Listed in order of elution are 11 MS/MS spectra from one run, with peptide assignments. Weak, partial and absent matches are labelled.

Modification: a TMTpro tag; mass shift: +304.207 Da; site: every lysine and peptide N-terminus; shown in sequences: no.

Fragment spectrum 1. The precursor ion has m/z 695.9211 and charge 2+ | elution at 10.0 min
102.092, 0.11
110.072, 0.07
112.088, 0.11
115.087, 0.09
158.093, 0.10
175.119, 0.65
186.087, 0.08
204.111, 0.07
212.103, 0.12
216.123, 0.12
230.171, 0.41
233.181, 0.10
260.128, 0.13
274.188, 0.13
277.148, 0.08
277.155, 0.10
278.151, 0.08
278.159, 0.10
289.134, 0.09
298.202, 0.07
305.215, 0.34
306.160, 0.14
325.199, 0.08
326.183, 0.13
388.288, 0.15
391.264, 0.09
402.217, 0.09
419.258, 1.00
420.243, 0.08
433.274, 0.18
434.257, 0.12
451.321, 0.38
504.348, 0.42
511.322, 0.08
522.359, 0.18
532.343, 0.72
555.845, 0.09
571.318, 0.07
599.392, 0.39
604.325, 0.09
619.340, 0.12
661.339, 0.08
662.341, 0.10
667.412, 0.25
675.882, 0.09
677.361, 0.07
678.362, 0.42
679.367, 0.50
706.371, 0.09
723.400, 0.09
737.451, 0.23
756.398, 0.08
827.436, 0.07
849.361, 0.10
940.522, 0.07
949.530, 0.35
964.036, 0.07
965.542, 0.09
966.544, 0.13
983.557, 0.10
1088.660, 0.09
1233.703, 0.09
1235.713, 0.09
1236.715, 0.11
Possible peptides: {"NEAHAIK": 0.60}
Assigned peaks: b1 (419.258) | y1 (451.321) | tag ion (305.215) | b3 (619.340) | a1 (391.264) | b4 (756.398) | imm. H (110.072) | b6 (940.522) | b5 (827.436)

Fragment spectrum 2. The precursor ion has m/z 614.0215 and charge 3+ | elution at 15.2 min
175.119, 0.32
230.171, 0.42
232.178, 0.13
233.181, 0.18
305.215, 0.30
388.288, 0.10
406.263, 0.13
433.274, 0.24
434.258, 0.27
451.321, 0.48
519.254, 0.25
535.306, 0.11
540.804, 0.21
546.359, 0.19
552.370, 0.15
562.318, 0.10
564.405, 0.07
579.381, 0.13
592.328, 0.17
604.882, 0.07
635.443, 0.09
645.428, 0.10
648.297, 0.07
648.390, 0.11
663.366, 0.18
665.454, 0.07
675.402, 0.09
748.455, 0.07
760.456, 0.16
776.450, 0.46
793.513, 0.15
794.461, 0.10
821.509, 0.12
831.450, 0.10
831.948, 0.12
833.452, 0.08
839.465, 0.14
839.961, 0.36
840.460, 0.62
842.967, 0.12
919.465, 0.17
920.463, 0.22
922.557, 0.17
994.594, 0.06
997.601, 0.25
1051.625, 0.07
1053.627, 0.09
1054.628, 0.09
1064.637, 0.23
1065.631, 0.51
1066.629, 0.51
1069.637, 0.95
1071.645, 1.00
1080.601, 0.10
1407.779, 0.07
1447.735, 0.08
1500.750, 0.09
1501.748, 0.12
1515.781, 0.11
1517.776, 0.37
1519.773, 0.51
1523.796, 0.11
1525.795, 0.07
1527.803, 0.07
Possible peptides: {"QLVDKETNER": 0.90}
Elemental formula: C66[13C]14H136N18[15N]4O26
Backbone bonds with an ion: 7 of 9
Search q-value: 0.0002
Assigned peaks: y1 (175.119) | tag ion (305.215) | y4 (519.254) | b1 (433.274) | y6^2+ (540.804) | b2 (546.359) | b4 (760.456) | y6 (1080.601) | b3 (645.428) | y5 (648.297) | y9 (1407.779)

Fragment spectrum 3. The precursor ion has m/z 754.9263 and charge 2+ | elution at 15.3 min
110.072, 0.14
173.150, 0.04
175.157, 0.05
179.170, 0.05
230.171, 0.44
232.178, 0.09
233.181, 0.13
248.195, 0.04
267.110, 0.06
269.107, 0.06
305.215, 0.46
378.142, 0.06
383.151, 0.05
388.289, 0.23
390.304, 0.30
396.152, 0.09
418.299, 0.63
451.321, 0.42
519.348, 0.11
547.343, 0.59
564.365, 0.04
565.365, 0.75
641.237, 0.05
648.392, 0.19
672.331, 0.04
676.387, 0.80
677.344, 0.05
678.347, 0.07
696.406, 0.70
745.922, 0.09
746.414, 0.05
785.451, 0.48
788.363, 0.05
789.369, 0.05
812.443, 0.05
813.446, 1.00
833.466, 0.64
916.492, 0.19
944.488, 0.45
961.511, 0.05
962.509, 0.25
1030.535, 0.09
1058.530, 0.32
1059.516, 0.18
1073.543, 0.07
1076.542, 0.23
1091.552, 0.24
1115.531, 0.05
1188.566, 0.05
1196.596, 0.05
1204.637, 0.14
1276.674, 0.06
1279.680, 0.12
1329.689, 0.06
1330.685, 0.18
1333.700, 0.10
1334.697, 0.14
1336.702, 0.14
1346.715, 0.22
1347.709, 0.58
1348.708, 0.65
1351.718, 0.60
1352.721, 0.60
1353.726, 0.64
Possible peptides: {"LEEHMNK": 0.99}
Elemental formula: C53[13C]14H111N13[15N]4O19S
Backbone bonds with an ion: 6 of 6
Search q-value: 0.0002
Assigned peaks: b4 (813.446) | b3 (676.387) | y2 (565.365) | y3 (696.406) | y4 (833.466) | b1 (418.299) | b2 (547.343) | a4 (785.451) | tag ion (305.215) | b5 (944.488) | y1 (451.321) | b6 (1058.530) | a1 (390.304) | y5 (962.509) | y6 (1091.552) | a5 (916.492) | a3 (648.392) | imm. H (110.072) | a2 (519.348) | precursor-18^2+ (745.922) | int EEH (396.152) | a6 (1030.535) | y6-18 (1073.543) | int HM (269.107) | int EEH-18 (378.142) | int EH (267.110) | precursor-17^2+ (746.414) | int HMN (383.151)

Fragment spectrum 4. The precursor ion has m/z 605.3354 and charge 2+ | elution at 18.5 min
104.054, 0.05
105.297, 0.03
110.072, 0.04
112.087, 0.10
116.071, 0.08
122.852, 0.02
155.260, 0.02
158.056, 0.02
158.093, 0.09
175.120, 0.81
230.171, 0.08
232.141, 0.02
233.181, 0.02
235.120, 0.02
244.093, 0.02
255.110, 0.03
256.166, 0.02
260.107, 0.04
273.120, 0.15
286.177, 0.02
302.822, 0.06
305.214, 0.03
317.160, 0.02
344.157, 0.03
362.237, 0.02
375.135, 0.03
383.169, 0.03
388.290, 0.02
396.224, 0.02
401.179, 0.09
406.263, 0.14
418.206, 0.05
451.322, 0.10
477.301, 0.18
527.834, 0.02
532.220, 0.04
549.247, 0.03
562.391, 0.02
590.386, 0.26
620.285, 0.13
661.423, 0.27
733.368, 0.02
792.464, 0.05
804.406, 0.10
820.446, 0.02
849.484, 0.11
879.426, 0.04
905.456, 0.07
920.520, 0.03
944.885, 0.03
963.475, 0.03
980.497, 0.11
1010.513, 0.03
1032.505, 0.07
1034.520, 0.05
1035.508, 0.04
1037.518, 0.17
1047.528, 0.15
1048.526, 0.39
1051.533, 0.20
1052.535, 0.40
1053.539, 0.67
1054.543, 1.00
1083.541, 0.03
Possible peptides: {"TALAMGADR": 0.99}
Elemental formula: C44[13C]7H89N13[15N]2O16S
Backbone bonds with an ion: 8 of 8
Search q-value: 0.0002
Assigned peaks: y1 (175.120) | b4 (661.423) | b3 (590.386) | b2 (477.301) | y2-17 (273.120) | b1 (406.263) | y6 (620.285) | b6 (849.484) | imm. R-17 (112.087) | y8 (804.406) | y1-17 (158.093) | y4-17 (401.179) | y4 (418.206) | imm. M (104.054) | b5 (792.464) | y5-17 (532.220) | int AMG (260.107) | b7 (920.520) | tag ion (305.214) | int MGAD (375.135) | y5 (549.247) | y3-17 (344.157) | a3 (562.391) | int GAD (244.093) | y7 (733.368) | int ALA (256.166)

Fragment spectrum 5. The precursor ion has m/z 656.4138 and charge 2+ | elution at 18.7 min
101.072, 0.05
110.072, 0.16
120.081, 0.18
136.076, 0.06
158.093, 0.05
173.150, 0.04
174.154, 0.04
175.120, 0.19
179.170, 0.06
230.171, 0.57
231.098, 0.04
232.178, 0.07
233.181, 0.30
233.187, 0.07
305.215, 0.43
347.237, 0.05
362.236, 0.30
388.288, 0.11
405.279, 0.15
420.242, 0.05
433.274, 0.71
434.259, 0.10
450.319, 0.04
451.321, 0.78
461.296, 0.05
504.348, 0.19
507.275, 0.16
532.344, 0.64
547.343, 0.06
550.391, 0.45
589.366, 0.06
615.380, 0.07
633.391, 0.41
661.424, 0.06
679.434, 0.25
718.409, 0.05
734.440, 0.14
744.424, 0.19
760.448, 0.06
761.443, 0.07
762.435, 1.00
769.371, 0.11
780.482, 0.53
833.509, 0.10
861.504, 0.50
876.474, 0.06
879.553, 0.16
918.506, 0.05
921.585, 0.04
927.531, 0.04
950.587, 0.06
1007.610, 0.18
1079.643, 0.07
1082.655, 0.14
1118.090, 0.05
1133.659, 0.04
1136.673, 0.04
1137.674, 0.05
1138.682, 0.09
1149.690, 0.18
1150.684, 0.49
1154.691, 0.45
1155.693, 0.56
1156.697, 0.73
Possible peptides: {"GAVTEVK": 0.99}
Elemental formula: C46[13C]14H104N10[15N]4O17
Backbone bonds with an ion: 6 of 6
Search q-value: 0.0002
Assigned peaks: b5 (762.435) | y1 (451.321) | b2 (433.274) | b3 (532.344) | y4 (780.482) | b6 (861.504) | y2 (550.391) | tag ion (305.215) | b4 (633.391) | b1 (362.236) | y3 (679.434) | b5-18 (744.424) | a3 (504.348) | y5 (879.553) | a2 (405.279) | a5 (734.440) | a6 (833.509) | b4-18 (615.380) | y3-18 (661.424) | y6 (950.587) | int TE (231.098)

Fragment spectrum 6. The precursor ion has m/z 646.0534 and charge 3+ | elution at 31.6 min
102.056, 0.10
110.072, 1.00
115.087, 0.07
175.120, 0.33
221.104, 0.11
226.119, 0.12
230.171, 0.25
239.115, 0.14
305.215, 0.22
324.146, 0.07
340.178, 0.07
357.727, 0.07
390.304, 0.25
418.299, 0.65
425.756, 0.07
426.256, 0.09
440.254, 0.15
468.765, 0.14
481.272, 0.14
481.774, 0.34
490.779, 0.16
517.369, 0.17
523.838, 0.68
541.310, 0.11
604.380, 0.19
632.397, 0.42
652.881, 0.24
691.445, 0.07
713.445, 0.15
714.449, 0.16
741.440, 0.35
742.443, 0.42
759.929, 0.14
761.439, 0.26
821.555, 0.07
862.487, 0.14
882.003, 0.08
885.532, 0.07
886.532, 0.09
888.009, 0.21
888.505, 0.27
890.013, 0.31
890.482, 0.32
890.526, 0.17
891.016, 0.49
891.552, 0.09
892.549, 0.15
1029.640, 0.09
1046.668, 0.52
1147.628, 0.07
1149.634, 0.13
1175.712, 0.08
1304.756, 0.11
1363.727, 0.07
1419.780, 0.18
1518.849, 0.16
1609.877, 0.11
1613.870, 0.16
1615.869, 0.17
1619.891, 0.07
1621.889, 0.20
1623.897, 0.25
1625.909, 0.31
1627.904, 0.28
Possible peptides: {"LVDEEPQLTKR": 0.99}
Elemental formula: C73[13C]14H148N18[15N]4O26
Backbone bonds with an ion: 7 of 10
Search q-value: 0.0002
Assigned peaks: y6^2+ (523.838) | b1 (418.299) | y6 (1046.668) | b3 (632.397) | y1 (175.120) | b5 (890.482) | b4 (761.439) | a1 (390.304) | y8^2+ (652.881) | tag ion (305.215) | y9 (1419.780) | b2 (517.369) | y10 (1518.849) | int PQLT (440.254) | y10^2+ (759.929) | a5 (862.487) | y8 (1304.756) | imm. E (102.056) | y6-17 (1029.640) | y7 (1175.712) | y3-17 (691.445) | y4 (821.555)

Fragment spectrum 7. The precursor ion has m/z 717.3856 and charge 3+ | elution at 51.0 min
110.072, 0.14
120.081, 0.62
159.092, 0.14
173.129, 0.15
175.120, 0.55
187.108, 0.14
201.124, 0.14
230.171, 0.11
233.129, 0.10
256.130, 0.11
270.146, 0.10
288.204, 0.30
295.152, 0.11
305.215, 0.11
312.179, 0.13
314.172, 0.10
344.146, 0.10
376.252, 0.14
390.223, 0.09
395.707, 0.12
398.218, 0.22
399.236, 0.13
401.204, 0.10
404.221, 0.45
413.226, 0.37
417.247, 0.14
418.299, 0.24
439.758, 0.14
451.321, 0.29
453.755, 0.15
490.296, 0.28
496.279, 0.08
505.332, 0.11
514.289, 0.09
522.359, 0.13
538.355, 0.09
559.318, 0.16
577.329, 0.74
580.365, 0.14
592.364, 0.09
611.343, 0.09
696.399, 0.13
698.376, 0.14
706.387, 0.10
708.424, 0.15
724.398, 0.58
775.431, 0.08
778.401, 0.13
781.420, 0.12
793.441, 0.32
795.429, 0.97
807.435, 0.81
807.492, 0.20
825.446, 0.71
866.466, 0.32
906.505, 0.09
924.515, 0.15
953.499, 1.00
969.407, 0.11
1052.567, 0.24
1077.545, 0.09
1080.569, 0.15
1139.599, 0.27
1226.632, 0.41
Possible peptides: {"ANSFTVSSVSAPSWLHR": 0.99}
Elemental formula: C90[13C]7H149N25[15N]2O28
Backbone bonds with an ion: 15 of 16
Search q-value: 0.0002
Assigned peaks: y8 (953.499) | y6 (795.429) | b5-18 (807.435) | b3 (577.329) | b5 (825.446) | imm. F (120.081) | b4 (724.398) | y1 (175.120) | y11 (1226.632) | y7 (866.466) | b2 (490.296) | y10 (1139.599) | y9 (1052.567) | y6^2+ (398.218) | b3-18 (559.318) | b8-18 (1080.569) | int TV-28 (173.129) | b6 (924.515) | int TV (201.124) | int VS (187.108) | imm. W (159.092) | b1 (376.252) | y5 (698.376) | imm. H (110.072) | y6-17 (778.401) | a4 (696.399) | y2 (312.179) | y2-17 (295.152) | int SAP (256.130) | tag ion (305.215) | b4-18 (706.387) | y4 (611.343) | b6-18 (906.505)

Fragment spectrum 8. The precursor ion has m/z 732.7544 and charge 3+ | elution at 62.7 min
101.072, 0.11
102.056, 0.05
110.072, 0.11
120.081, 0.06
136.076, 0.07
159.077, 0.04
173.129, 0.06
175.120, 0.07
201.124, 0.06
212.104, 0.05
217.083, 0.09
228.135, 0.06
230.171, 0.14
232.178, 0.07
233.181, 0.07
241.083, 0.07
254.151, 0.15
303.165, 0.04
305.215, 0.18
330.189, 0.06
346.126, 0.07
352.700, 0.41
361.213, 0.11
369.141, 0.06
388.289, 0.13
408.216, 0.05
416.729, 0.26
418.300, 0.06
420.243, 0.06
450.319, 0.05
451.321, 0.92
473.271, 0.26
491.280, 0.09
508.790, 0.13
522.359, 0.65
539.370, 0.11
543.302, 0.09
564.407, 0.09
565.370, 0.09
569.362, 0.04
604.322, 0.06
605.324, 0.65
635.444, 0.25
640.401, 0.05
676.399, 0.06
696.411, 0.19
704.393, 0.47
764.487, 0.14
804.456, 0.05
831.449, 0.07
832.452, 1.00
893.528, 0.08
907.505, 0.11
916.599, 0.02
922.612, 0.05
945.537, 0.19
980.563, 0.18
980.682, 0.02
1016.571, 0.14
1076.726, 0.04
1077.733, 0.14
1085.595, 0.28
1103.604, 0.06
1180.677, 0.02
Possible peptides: {"DANVQIASISEELAK": 0.99}
Elemental formula: C83[13C]14H164N20[15N]4O32
Backbone bonds with an ion: 14 of 14
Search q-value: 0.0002
Assigned peaks: b5 (832.452) | y1 (451.321) | y2 (522.359) | b3 (605.324) | b4 (704.393) | b8-18 (1085.595) | b2-18 (473.271) | y3 (635.444) | b6 (945.537) | tag ion (305.215) | y6 (980.563) | b7 (1016.571) | y4 (764.487) | imm. Q (101.072) | int SE (217.083) | b2 (491.280) | y5 (893.528) | int SEE (346.126) | b1 (420.243) | b8 (1103.604) | int SI (201.124) | int VQ (228.135) | int SI-28 (173.129) | a4 (676.399) | imm. E (102.056) | a5 (804.456) | int AS (159.077) | y8 (1180.677)

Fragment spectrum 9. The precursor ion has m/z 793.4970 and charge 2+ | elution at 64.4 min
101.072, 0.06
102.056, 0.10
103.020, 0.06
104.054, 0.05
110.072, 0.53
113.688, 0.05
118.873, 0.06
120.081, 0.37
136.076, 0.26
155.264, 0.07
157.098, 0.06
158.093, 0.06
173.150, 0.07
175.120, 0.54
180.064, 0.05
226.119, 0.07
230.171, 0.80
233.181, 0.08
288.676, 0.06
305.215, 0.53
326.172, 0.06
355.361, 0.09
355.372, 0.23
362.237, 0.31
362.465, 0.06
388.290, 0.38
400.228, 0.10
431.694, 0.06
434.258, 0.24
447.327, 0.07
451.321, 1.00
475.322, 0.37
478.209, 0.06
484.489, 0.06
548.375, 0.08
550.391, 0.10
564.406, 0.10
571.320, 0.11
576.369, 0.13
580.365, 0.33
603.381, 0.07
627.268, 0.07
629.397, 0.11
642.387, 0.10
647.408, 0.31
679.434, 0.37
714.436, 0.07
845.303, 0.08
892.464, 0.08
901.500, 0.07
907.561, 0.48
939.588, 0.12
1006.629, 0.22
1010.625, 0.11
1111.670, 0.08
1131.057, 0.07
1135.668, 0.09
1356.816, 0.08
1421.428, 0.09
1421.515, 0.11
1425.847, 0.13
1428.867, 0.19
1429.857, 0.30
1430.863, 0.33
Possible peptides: {"GITAFIVEK": 0.99}
Elemental formula: C62[13C]14H126N12[15N]4O19
Backbone bonds with an ion: 7 of 8
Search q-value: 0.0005
Assigned peaks: y1 (451.321) | tag ion (305.215) | b6 (907.561) | y3 (679.434) | imm. F (120.081) | b2 (475.322) | y2 (580.365) | b4 (647.408) | b1 (362.237) | b7 (1006.629) | b3 (576.369) | y5 (939.588) | y6 (1010.625) | b4-18 (629.397) | imm. E (102.056) | b8 (1135.668) | a3 (548.375) | y7 (1111.670) | a2 (447.327)

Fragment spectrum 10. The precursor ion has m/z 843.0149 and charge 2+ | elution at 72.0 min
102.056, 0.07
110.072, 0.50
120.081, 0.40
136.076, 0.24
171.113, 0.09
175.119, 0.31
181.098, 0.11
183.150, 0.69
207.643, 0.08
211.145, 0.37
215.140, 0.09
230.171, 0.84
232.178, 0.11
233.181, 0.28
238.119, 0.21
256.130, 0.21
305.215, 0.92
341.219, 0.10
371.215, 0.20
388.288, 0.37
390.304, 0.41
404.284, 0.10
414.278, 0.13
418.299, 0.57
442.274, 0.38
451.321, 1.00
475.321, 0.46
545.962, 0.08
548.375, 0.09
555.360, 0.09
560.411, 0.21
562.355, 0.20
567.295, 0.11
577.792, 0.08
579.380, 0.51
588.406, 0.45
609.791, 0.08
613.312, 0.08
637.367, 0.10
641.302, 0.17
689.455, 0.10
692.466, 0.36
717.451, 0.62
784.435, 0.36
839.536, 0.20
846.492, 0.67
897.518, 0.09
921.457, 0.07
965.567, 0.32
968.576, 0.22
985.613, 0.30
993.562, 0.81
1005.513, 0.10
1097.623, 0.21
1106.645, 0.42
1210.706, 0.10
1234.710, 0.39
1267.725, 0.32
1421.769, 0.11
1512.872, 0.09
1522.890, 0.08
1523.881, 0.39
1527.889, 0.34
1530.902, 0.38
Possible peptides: {"LGLEEFLQK": 0.99}
Elemental formula: C66[13C]14H131N13[15N]4O21
Backbone bonds with an ion: 8 of 8
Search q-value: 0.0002
Assigned peaks: y1 (451.321) | tag ion (305.215) | b6 (993.562) | b5 (846.492) | b4 (717.451) | b1 (418.299) | y2 (579.380) | b2 (475.321) | b3 (588.406) | b7 (1106.645) | a1 (390.304) | imm. F (120.081) | b8 (1234.710) | y3 (692.466) | a6 (965.567) | y8 (1267.725) | y5 (968.576) | a3 (560.411) | y6 (1097.623) | y2-17 (562.355) | y4 (839.536) | y7 (1210.706) | a4 (689.455) | int GL (171.113) | imm. E (102.056)

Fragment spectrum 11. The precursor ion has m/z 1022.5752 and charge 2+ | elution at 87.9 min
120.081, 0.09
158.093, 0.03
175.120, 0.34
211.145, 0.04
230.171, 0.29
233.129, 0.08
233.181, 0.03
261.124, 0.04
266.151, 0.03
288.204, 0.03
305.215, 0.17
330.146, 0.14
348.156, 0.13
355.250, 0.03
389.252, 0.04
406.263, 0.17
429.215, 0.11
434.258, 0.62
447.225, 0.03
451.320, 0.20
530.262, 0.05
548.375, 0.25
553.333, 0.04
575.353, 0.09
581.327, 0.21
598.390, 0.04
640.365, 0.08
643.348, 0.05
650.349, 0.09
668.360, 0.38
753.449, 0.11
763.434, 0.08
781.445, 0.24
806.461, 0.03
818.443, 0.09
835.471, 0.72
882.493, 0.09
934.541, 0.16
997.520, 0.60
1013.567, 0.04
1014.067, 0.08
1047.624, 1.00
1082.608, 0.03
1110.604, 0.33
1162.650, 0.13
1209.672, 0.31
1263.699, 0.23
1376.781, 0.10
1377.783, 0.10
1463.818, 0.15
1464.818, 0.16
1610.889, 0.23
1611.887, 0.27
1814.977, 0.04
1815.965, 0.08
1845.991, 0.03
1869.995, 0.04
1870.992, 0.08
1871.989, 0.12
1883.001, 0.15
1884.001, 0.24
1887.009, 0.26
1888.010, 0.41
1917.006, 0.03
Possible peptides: {"EFSITDLVPYSVTLR": 0.99}
Elemental formula: C88[13C]7H151N19[15N]2O28
Backbone bonds with an ion: 12 of 14
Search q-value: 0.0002
Assigned peaks: y9 (1047.624) | y7 (835.471) | b1 (434.258) | b6 (997.520) | b3 (668.360) | y1 (175.120) | b7 (1110.604) | b8 (1209.672) | y14 isotope (1611.887) | b4 (781.445) | y14 (1610.889) | y11 (1263.699) | b2 (581.327) | a1 (406.263) | tag ion (305.215) | y13 isotope (1464.818) | y8 (934.541) | y13 (1463.818) | int PYS-18 (330.146) | y10 (1162.650) | int PYS (348.156) | a4 (753.449) | y12 isotope (1377.783) | y12 (1376.781) | y5 (575.353) | b5 (882.493) | b3-18 (650.349) | y7-17 (818.443) | imm. F (120.081) | precursor-17^2+ (1014.067) | int PY-28 (233.129) | a3 (640.365) | b4-18 (763.434) | int PY (261.124) | y3 (389.252) | precursor-18^2+ (1013.567) | a2 (553.333) | int VPYS (447.225) | y2 (288.204) | y1-17 (158.093) | a7 (1082.608)

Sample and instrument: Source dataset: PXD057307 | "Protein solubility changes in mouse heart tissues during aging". The biological source of the sample is Mus musculus. The protease here was trypsin. Instrument: Q Exactive HF (fragmentation by HCD).